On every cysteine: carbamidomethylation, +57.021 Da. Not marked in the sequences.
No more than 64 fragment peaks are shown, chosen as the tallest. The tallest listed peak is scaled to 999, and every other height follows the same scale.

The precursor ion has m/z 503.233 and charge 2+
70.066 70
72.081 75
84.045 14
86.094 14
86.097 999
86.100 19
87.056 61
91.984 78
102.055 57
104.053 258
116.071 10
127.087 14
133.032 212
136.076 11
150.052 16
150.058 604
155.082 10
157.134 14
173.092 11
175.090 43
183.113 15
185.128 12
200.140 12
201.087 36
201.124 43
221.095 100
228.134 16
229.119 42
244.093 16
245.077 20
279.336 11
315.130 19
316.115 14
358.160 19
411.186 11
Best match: LDEAENLAM
Estimated probability: 90%
Modifications: none
Calculated mass: 1004.4485 Da
Bonds covered: 4 of 8
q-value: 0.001
Neutral mass: 1004.451 Da
Specificity: one end was not made by the enzyme
Residues whose order the peaks leave open: L1-D2, A4-L7
Fragment annotation: immonium E-H2O at 84.045, immonium L/I at 86.097, immonium N at 87.056, immonium E at 102.055, immonium M at 104.053, y1+ at 150.058, LA-CO internal at 157.134, EA-CO internal at 173.092, LA internal at 185.128, NL-CO internal at 200.140, EA internal at 201.087, a2+ at 201.124, y2+ at 221.095, NL internal at 228.134, b2+ at 229.119, EN internal at 244.093, DE internal at 245.077, AEN internal at 315.130, DEA internal at 316.115, b3+ at 358.160, b4-H2O+ at 411.186

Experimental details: Recorded for this sample: organism: Vibrio anguillarum. Proteins were proteolysed with trypsin. Acquisition details: instrument Q Exactive, fragmentation HCD.